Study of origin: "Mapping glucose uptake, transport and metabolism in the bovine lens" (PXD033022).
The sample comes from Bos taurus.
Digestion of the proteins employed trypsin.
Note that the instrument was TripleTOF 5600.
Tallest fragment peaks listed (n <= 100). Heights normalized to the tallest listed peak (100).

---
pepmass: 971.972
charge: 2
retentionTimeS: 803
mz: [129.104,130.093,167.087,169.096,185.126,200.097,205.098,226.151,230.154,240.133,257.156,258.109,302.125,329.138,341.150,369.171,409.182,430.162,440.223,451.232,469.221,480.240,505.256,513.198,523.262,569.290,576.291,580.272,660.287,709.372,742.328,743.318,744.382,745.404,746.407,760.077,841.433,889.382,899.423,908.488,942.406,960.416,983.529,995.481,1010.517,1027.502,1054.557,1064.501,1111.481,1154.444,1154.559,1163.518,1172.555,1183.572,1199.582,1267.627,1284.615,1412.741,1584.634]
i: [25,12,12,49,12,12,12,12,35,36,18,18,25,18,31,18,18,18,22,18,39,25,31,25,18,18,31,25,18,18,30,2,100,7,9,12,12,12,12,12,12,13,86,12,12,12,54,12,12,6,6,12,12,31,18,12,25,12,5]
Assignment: EGGDATKTEAPAAPAAQETK (very likely)
Elemental formula: C80H131N23O33
Monoisotopic mass: 1941.9280 Da
Matched intensity: 53%
Protein match: Brain acid soluble protein 1 (BASP1, P80724)
Residues: 144-163
Organism: Bos taurus
Neutral mass: 1941.929 Da
Residues whose order the peaks leave open: E1-A5, P11-A13, P14-A15, Q17-K20
Annotation:
  169.096 internal AP
  230.154 y2-H2O
  240.133 internal APA
  369.171 internal EAPA
  430.162 b5
  505.256 y4
  513.198 b6-H2O
  576.291 y5
  742.328 b8-H2O
  743.318 b8-NH3
  744.382 y7
  841.433 y17-H2O++
  889.382 b9
  942.406 b10-H2O
  960.416 b10
  983.529 y10
  1054.557 y11
  1111.481 b12-NH3
  1183.572 y12
  1267.627 y13-NH3
  1284.615 y13
  1412.741 y14